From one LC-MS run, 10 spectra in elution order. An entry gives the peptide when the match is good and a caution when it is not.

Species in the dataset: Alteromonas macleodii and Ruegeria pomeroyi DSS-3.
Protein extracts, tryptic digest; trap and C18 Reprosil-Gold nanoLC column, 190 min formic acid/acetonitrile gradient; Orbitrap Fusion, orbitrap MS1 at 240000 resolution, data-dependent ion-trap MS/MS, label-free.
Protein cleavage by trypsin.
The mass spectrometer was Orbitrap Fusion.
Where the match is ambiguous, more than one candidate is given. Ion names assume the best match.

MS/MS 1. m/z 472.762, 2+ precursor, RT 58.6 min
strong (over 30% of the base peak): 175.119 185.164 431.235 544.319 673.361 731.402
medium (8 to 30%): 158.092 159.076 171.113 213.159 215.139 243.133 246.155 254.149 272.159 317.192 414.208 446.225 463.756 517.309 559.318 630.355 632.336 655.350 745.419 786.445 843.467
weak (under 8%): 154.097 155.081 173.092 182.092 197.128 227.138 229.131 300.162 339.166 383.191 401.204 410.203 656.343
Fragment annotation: 175.119 = y1 +R | 246.155 = y2 +A | 317.192 = y3 +A | 431.235 = y4 +N | 544.319 = y5 +L | 673.361 = y6 +E | 786.445 = y7 +L | 843.467 = y8 +G | 159.076 = b2 +TG | 272.159 = b3 +L | 401.204 = b4 +E | 158.092 = y1-NH3 | 229.131 = y2-NH3 | 414.208 = y4-NH3 | 655.350 = y6-H2O | 254.149 = b3-H2O | 383.191 = b4-H2O | 463.756 = prec-H2O++ | 171.113 = internal GL | 215.139 = internal LE-CO | 243.133 = internal LE
Proposed sequence: TGLELNAAR (0.99)
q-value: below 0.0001

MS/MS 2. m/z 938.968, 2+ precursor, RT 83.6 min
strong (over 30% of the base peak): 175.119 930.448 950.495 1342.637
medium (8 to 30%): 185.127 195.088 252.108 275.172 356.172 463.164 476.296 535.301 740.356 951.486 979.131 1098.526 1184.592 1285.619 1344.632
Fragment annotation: 175.119 = y1 +R | 1285.619 = y12 | 1342.637 = y13 +G | 740.356 = y14++ +H | 185.127 = b2 +IA | 535.301 = b5 +VNH | 930.448 = prec-NH3++ | 195.088 = internal HG | 252.108 = internal NH
Proposed sequence: IAVNHGTSFGTGGENFLR (0.90)
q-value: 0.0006

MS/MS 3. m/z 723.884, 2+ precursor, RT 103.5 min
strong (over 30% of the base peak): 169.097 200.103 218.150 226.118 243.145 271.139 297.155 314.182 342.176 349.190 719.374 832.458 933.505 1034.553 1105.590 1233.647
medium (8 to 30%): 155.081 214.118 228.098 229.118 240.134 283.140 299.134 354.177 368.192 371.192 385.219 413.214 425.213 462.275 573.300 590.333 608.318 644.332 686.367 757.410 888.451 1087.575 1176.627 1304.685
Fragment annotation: 218.150 = y2 +AK | 349.190 = y3 +M | 462.275 = y4 +L | 590.333 = y5 +Q | 719.374 = y6 +E | 832.458 = y7 +L | 933.505 = y8 +T | 1034.553 = y9 +T | 1105.590 = y10 +A | 1176.627 = y11 +A | 1233.647 = y12 +G | 1304.685 = y13 +A | 214.118 = b3 +AAA | 271.139 = b4 +G | 342.176 = b5 +A | 413.214 = b6 +A | 573.300 = y5-NH3 | 1087.575 = y10-H2O | 608.318 = y12-H2O++ | 644.332 = y13-NH3++ | 243.145 = a4 | 314.182 = a5 | 385.219 = a6 | 200.103 = internal AAG | 371.192 = internal LEQ
Proposed sequence: AAAGAATTLEQLMAK (0.99)
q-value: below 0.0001

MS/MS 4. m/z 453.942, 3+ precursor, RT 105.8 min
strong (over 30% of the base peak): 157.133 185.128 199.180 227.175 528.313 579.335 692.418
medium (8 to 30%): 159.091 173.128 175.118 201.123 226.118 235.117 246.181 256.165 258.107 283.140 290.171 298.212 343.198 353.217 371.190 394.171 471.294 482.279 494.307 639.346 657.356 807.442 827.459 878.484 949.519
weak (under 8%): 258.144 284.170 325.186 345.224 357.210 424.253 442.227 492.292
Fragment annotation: 175.118 = y1 +R | 345.224 = y3 +LG | 482.279 = y4 +H | 579.335 = y5 +P | 290.171 = y5++ | 692.418 = y6 +I | 807.442 = y7 +D | 878.484 = y8 +A | 949.519 = y9 +A | 227.175 = b2 +IL | 298.212 = b3 +A | 199.180 = a2 | 235.117 = internal PH | 256.165 = internal ALA | 258.107 = internal AAD | 371.190 = internal LAAD
Proposed sequence: ILALAADIPHLGR (0.99)
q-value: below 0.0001
Further peaks fit a co-eluting peptide: IAFSLGLEGPQVK (3+), giving 185.128 = b2 | 246.181 = y2 | 471.294 = y4 | 528.313 = y5 | 657.356 = y6 | 827.459 = y8

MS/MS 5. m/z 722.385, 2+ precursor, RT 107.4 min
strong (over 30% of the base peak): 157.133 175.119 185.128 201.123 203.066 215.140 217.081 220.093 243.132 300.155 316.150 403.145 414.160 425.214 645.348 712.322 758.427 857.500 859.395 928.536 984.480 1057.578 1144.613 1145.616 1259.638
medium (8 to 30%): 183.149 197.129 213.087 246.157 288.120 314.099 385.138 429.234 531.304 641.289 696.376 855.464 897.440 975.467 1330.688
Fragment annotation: 175.119 = y1 +R | 246.157 = y2 +A | 531.304 = y4 +WV | 645.348 = y5 +N | 758.427 = y6 +L | 857.500 = y7 +V | 928.536 = y8 +A | 1057.578 = y9 +E | 1144.613 = y10 +S | 1259.638 = y11 +D | 1330.688 = y12 +A | 185.128 = b2 +IA | 300.155 = b3 +D | 157.133 = a2 | 203.066 = internal DS | 217.081 = internal SE | 288.120 = internal SEA | 403.145 = internal ADSE | 1145.616 = y10 isotope
Proposed sequence: IADSEAVLNWVAR (0.99)
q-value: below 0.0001

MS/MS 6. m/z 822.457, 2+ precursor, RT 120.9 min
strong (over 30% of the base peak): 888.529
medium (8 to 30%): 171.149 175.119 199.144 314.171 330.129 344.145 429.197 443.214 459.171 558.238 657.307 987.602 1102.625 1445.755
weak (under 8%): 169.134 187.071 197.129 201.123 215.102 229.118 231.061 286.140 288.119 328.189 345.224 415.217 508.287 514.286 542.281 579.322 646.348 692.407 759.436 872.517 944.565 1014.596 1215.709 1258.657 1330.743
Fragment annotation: 175.119 = y1 +R | 345.224 = y3 +GL | 508.287 = y4 +Y | 579.322 = y5 +A | 692.407 = y6 +L | 888.529 = y8 +PV | 987.602 = y9 +V | 1102.625 = y10 +D | 1215.709 = y11 +L | 1330.743 = y12 +D | 1445.755 = y13 +D | 199.144 = b2 +VV | 314.171 = b3 +D | 429.197 = b4 +D | 542.281 = b5 +L | 657.307 = b6 +D | 171.149 = a2 | 514.286 = a5 | 169.134 = internal VP-CO | 197.129 = internal VP | 201.123 = internal DL-CO | 215.102 = internal VD | 229.118 = internal DL | 231.061 = internal DD | 328.189 = internal LDV | 330.129 = internal VDD | 344.145 = internal DDL | 443.214 = internal VDDL | 459.171 = internal DDLD
Proposed sequence: VVDDLDVPVLAYGLR (0.99)
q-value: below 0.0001

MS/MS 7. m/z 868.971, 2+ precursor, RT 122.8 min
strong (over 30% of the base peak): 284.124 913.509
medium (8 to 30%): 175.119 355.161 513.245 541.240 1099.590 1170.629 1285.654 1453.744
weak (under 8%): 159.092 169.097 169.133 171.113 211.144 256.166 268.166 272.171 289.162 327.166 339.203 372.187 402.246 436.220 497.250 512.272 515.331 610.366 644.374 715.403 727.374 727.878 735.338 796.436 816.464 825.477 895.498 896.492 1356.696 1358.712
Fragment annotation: 175.119 = y1 +R | 289.162 = y2 +N | 402.246 = y3 +L | 515.331 = y4 +L | 644.374 = y5 +E | 715.403 = y6 +A | 816.464 = y7 +T | 913.509 = y8 +P | 1099.590 = y9 +W | 1170.629 = y10 +A | 1285.654 = y11 +D | 1356.696 = y12 +A | 1453.744 = y13 +P | 727.374 = y13++ | 171.113 = b2 +LG | 895.498 = y8-H2O | 896.492 = y8-NH3 | 169.097 = internal PA | 211.144 = internal LP | 268.166 = internal GLP | 284.124 = internal PAD | 339.203 = internal GLPA | 355.161 = internal PADA | 512.272 = internal PTAEL | 541.240 = internal PADAW | 159.092 = imm. W | 727.878 = y13++ isotope
Proposed sequence: LGLPADAWPTAELLNR (0.99)
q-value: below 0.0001

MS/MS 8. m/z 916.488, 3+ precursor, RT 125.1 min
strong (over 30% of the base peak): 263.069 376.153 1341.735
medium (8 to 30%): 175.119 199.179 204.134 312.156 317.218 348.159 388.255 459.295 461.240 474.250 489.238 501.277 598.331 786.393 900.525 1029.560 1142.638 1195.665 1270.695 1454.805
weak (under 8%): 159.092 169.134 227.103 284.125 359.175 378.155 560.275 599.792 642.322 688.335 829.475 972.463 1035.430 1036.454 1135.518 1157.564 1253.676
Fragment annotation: 1195.665 = y11 | 598.331 = y11++ | 1157.564 = b10 | 159.092 = imm. W
Proposed sequence: SKPEEGLWMVQAPVPEIGPDDVLIK (0.60)

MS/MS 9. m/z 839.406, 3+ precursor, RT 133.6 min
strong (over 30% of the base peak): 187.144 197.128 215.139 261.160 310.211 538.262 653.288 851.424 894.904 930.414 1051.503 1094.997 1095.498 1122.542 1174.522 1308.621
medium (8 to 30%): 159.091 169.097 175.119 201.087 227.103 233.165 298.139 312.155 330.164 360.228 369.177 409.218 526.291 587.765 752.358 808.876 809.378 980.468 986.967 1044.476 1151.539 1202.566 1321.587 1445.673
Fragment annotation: 175.119 = y1 +R | 409.218 = y3 +SF | 538.262 = y4 +E | 653.288 = y5 +D | 752.358 = y6 +V | 851.424 = y7 +V | 980.468 = y8 +E | 1051.503 = y9 +A | 1122.542 = y10 +A | 1308.621 = y11 +W | 1445.673 = y12 +H | 808.876 = y14++ +GN | 894.904 = y16++ +GD | 930.414 = y17++ +A | 986.967 = y18++ +L | 1044.476 = y19++ +D | 1094.997 = y20++ +T | 1151.539 = y21++ +I | 215.139 = b2 +IT | 197.128 = b2-H2O | 310.211 = b3-H2O | 526.291 = b5-H2O | 187.144 = a2 | 201.087 = internal AE | 312.155 = internal ITD-H2O | 330.164 = internal ITD | 159.091 = imm. W | 809.378 = y14++ isotope | 1095.498 = y20++ isotope
Proposed sequence: ITITDLAGDGNHWAAEVVDESFR (0.99)
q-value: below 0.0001

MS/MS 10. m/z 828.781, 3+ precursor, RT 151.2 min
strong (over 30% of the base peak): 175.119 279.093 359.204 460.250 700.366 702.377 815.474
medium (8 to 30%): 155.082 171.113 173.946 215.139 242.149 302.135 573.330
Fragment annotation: 175.119 = y1 +R | 359.204 = y3 +PS | 460.250 = y4 +T | 573.330 = y5 +L | 702.377 = y6 +E | 171.113 = b2 +VA | 242.149 = b3 +A | 700.366 = b7 | 215.139 = internal LT | 302.135 = internal TAE
Proposed sequence: VAADPFVIEDVVTAEILELTPSR (0.90)
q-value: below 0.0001